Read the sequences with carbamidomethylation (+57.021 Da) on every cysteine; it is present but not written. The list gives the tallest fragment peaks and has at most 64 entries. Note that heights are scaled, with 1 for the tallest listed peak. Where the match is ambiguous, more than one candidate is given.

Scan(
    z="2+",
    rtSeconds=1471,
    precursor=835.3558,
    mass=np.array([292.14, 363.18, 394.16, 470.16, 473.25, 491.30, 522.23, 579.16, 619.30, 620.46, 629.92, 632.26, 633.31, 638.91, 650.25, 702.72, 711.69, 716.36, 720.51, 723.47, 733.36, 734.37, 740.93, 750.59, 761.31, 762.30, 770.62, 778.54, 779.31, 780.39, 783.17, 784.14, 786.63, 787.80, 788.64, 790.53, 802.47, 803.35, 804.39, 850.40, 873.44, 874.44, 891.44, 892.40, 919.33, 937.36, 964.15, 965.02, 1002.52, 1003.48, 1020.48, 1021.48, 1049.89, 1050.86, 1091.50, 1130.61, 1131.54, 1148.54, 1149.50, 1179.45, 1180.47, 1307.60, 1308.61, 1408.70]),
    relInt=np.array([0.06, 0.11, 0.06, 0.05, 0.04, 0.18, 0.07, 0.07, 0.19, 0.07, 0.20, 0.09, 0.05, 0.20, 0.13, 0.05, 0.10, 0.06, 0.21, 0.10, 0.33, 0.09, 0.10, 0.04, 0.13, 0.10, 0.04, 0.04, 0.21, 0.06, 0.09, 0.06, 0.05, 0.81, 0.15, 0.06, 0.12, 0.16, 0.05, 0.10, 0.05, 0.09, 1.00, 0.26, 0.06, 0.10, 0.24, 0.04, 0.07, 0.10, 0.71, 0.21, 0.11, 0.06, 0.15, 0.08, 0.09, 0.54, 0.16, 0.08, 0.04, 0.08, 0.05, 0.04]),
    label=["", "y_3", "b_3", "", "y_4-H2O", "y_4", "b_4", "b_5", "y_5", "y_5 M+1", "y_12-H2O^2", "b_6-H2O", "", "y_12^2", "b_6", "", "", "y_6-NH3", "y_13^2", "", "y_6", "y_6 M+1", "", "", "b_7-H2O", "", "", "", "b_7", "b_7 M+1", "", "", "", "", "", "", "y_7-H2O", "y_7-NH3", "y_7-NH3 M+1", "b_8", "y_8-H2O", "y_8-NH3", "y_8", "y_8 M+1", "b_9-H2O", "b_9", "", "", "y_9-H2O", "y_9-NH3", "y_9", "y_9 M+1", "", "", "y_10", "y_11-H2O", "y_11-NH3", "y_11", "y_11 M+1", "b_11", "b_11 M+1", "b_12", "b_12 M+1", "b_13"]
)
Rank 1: DDYQGAEASNQQTSR
ID confidence: 0.99
Alternatives: none close
Molecular formula: C65H100N22O30
Monoisotopic mass: 1668.6976 Da
Precursor mass error: -0.3 ppm
Intensity explained: 74%
From protein: P146 adhesin like-protein, p97 paralog (p146, Q5ZZM3)
Measured neutral mass: 1668.697 Da

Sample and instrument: The study covers Mesomycoplasma hyopneumoniae 232 and Mycoplasma feriruminatoris. Sample details: strain: 232; material: cells; medium: Hayflick medium without glucose with 0.5% sodium pyruvate; time: 48 h growth. Enzyme: trypsin. Fragmentation was carried out by CID, with LTQ Orbitrap Velos as the instrument. Fragments were measured at unit resolution, so match them within 0.5 m/z.